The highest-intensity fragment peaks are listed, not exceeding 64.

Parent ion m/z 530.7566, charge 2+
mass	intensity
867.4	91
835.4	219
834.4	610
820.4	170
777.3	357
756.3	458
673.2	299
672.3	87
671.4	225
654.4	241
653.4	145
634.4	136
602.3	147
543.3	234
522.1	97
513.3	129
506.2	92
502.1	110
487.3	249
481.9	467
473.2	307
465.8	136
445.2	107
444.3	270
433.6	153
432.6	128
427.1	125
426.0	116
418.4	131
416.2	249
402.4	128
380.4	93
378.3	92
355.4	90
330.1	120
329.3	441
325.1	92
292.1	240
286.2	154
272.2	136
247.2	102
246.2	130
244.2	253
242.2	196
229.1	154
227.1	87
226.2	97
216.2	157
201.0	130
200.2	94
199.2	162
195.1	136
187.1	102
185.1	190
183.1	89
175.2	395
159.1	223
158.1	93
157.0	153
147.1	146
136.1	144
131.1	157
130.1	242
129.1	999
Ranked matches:
* KYQVDLS[Phospho]K, probability 99%
Calculated mass: 1059.5002 Da
Explained intensity: 38%
Cleavages seen: 3 of 7
Protein match: Sodium/potassium-transporting ATPase subunit alpha-2 (Atp1a2, Q6PIE5)
Residues: 52-59
Observed mass: 1059.499 Da
Order taken from the database: K1-Y2, Q3-D5, L6-S7
Annotation: y1-H2O 129.1, y7-H3PO4 834.4, precursor-H3PO4²⁺ 481.9, y3-H3PO4 329.3, y4-H3PO4 444.3, b2 292.1, y5-H3PO4 543.3, y6-H3PO4 671.4, y7-H3PO4 13C 835.4, y2-H3PO4 216.2, y1 147.1, Imm-Y 136.1, b5 634.4, y3 427.1, y4-H3PO4 13C 445.2, precursor-H2O²⁺ 522.1, y6-H3PO4 13C 672.3

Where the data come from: Origin (species): Mus musculus. Sample details: material: spinal cord lysate; extract: SDS-PAGE gel slice, in-gel trypsin digest. Mass spectrometer: Orbitrap Fusion Lumos. Fragment masses are of low resolution, good to about 0.5 m/z.